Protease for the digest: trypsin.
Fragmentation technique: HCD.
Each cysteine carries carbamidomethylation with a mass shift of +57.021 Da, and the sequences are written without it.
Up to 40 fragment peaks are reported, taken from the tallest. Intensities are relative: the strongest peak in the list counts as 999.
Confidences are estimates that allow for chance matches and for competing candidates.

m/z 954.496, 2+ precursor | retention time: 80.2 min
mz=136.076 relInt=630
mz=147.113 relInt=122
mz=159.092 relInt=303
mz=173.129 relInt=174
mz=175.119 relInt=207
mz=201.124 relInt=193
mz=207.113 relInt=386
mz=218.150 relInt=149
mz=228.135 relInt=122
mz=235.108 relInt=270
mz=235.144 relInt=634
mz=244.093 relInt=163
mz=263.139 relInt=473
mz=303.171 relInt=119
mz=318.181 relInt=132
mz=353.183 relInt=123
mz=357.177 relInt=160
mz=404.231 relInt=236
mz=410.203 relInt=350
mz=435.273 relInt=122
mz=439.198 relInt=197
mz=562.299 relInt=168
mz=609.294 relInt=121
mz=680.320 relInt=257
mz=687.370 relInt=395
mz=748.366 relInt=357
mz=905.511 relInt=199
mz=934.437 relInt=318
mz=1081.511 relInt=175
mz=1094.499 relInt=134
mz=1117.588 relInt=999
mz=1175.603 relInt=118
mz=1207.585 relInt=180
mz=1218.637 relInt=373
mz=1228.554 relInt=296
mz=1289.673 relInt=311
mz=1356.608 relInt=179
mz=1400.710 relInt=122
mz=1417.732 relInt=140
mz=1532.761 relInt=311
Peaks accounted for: 136.08: imm Y, 175.12: y1, 235.14: a2, 244.09: internal DQ, 263.14: b2, 357.18: internal IDQ, 435.27: y3, 905.51: y7, 1117.59: y9, 1218.64: y10, 1289.67: y11, 1400.71: y12-NH3, 1417.73: y12, 1532.76: y13
Candidate sequences:
  YVIDQATPDEVLEFLR (0.99)
PTMs: none | Molecular formula: C87H134N20O28 | Calculated monoisotopic mass: 1906.9676 Da | Observed mass: 1906.977 Da